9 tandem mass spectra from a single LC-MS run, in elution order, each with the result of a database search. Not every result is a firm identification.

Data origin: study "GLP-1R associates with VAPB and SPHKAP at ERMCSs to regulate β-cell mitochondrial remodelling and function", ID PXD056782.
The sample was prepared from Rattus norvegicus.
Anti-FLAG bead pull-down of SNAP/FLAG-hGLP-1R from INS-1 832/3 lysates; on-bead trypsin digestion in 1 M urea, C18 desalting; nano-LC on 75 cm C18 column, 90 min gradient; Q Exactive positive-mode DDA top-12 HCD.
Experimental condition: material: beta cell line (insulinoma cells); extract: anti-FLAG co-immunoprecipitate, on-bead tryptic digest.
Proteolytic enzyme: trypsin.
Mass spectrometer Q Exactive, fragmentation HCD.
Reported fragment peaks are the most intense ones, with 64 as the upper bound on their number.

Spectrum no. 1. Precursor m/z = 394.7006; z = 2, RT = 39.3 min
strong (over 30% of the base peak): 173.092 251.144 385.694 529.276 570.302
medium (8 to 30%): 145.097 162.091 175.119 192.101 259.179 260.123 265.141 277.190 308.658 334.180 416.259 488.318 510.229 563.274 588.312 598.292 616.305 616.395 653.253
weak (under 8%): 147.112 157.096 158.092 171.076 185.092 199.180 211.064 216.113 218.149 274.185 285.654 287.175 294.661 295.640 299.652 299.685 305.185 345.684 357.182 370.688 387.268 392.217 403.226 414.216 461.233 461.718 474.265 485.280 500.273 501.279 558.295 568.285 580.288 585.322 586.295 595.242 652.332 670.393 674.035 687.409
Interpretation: TASPQQ[+0.9840]R (confidence 0.45); or TASPQ[+0.9840]QR (confidence 0.35); or anything else (confidence 0.20)
Too few site-determining ions to place the modification firmly.
Peak assignments (first sequence):
y1: 175.119
y4: 529.276
y4++: 265.141
y5: 616.305
y5++: 308.658
b2: 173.092
b3: 260.123
b4: 357.182
y1-NH3: 158.092
y5-H2O: 598.292
y5-H2O++: 299.652
a2: 145.097
parent-H2O++: 385.694
internal SP-CO: 157.096
internal SP: 185.092

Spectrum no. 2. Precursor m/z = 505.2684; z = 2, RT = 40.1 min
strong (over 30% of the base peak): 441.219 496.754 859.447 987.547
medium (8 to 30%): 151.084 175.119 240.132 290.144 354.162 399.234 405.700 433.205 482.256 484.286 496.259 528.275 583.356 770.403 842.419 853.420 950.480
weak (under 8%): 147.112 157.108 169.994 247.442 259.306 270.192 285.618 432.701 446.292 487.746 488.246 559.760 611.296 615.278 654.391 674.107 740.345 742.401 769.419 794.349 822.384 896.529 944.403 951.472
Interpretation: no peptide assigned

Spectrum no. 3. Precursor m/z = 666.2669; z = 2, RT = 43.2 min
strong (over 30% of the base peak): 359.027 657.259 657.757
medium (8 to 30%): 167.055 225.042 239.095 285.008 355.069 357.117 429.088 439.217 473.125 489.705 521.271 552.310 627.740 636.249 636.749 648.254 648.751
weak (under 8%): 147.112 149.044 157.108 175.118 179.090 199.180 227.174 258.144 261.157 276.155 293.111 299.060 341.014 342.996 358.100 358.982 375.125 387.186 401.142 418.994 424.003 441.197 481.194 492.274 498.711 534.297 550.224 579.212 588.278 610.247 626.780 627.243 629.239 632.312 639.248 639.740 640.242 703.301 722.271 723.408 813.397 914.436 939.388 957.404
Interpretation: GYDDRDYYSR with a sodium ion in place of a proton (+21.982 Da); the site is not settled (confidence 0.40); or anything else (confidence 0.60)
Peak assignments:
y1: 175.118
y4: 588.278
y5: 703.301
b3: 358.100
b4: 473.125
b5: 629.239
b9++: 579.212
y1-H2O: 157.108
y7-NH3: 957.404
parent-H2O++: 657.259
parent-NH3++: 657.757

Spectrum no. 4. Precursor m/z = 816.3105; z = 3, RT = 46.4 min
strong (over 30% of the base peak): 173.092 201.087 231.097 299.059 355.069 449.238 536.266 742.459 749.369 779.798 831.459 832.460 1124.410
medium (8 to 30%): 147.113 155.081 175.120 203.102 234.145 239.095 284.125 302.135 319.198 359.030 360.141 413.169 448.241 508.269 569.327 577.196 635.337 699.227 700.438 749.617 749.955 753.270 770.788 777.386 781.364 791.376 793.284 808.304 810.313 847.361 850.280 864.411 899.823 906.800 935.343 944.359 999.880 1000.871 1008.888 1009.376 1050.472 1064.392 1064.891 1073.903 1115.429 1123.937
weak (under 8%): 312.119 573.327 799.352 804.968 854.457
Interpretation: AETEEAEEPEEDGEDNVSGSASK plus a calcium ion in place of two protons (+37.947 Da), site not determined (confidence 0.90)
Peak assignments:
y1: 147.113
y2: 234.145
y5: 449.238
y6: 536.266
y7: 635.337
y8: 749.369
y9: 864.411
y11: 1050.472
y15++: 779.798
y18++: 944.359
y19++: 1008.888
y21++: 1123.937
y21+++: 749.617
b2: 201.087
b3: 302.135
b10: 1115.429
y15-H2O++: 770.788
y17-H2O++: 899.823
y18-H2O++: 935.343
y19-H2O++: 999.880
y20-H2O++: 1064.392
y20-NH3++: 1064.891
b3-H2O: 284.125
b4-H2O: 413.169
a2: 173.092
parent-H2O+++: 810.313
internal ET-CO: 203.102
internal ET: 231.097
internal ETE: 360.141
y21+++ M+1: 749.955

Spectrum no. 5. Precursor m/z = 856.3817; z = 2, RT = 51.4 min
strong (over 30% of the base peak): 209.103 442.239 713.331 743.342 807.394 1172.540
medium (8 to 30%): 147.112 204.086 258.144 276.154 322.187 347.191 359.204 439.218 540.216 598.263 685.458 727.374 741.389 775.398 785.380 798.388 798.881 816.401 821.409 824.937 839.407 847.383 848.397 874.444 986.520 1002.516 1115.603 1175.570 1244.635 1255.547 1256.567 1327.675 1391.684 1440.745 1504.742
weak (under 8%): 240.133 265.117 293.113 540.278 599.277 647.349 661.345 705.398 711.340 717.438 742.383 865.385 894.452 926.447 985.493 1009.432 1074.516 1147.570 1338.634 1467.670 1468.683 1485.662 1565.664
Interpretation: TTRT[+79.9663]PEVSGYTYEK (confidence 0.95)
Mods: phosphorylation on T4
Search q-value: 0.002
Stretches of unproven order: T1-R3, P5-V7, S8-G9, Y10-T11
Peak assignments:
y1: 147.112
y2: 276.154
y3: 439.218
y7: 847.383
y10: 1172.540
b3: 359.204
b4: 540.216
b7: 865.385
b9: 1009.432
b13: 1565.664
y2-H2O: 258.144
b4-H3PO4: 442.239
b10-H3PO4: 1074.516
b11-H3PO4: 1175.570
b11-H2O: 1255.547
b12-H3PO4: 1338.634
b13-H3PO4: 1467.670
parent-H3PO4++: 807.394
b13-H3PO4 M+1: 1468.683

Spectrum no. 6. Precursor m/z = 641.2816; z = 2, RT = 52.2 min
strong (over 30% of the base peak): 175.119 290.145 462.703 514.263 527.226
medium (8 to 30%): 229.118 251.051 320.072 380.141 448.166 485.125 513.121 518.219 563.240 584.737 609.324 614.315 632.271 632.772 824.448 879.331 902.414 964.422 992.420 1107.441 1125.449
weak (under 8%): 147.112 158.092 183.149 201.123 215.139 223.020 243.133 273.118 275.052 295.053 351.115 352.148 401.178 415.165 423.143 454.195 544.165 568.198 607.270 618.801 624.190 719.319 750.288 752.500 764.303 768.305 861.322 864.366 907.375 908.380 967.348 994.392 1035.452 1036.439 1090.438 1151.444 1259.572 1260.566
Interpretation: unidentified

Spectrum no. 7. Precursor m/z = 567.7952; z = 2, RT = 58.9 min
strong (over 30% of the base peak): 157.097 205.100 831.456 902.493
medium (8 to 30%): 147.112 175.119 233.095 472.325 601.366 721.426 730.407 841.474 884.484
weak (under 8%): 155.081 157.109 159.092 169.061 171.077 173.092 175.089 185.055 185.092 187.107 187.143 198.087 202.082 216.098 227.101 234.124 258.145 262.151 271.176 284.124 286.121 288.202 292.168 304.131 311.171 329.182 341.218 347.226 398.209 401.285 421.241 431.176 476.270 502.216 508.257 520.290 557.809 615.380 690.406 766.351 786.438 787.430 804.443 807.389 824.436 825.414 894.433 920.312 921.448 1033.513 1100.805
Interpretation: TMATEEAIIR (confidence 0.99)
Mods: none
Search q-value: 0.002
Stretches of unproven order: T1-M2
Peak assignments:
y1: 175.119
y2: 288.202
y3: 401.285
y4: 472.325
y5: 601.366
y6: 730.407
y7: 831.456
y8: 902.493
b2: 233.095
b3: 304.131
y1-H2O: 157.109
y2-NH3: 271.176
y8-H2O: 884.484
b3-H2O: 286.121
a2: 205.100
internal AT-H2O: 155.081
internal AT: 173.092
internal ATEE: 431.176

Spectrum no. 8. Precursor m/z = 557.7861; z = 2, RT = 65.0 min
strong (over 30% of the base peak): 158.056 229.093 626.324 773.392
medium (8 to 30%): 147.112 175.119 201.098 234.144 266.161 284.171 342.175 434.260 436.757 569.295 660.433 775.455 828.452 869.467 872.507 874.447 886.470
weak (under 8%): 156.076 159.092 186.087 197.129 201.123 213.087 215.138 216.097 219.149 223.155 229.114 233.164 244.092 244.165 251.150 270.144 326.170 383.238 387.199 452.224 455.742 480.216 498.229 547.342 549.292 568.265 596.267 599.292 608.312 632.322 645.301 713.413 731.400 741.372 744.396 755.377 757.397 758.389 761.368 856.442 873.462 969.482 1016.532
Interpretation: [+43.0058]-GGALFGGEVHK (confidence 0.90)
Mods: carbamylation on the N-terminus
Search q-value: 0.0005
Stretches of unproven order: G1-G2, G6-E8
Peak assignments:
y1: 147.112
y2: 284.171
y3: 383.238
y6: 626.324
y7: 773.392
y7++: 387.199
y8: 886.470
b2: 158.056
b3: 229.093
b4: 342.175
y2-H2O: 266.161
y6-H2O: 608.312
y7-H2O: 755.377
a3: 201.098
internal GGE: 244.092

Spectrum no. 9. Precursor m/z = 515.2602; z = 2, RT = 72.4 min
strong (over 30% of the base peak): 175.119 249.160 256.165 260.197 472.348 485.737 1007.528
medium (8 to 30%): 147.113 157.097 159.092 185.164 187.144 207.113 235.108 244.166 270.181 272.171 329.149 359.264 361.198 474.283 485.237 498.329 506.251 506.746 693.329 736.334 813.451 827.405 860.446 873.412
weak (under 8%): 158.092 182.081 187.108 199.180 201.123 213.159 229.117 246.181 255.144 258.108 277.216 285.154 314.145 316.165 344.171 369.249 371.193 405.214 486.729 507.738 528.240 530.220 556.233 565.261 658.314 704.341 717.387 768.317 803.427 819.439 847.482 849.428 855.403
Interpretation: YIQELWR plus a sodium ion in place of a proton (+21.982 Da), site not determined (confidence 0.90)
Peak assignments:
y1: 175.119
y2: 361.198
y3: 474.283
b3: 405.214
b4: 556.233
b6: 855.403
y1-NH3: 158.092
y2-NH3: 344.171
y5-NH3: 736.334
y6-NH3: 849.428
a2: 249.160
a4: 528.240
a6: 827.405
parent-H2O++: 506.251
parent-NH3++: 506.746
immonium W: 159.092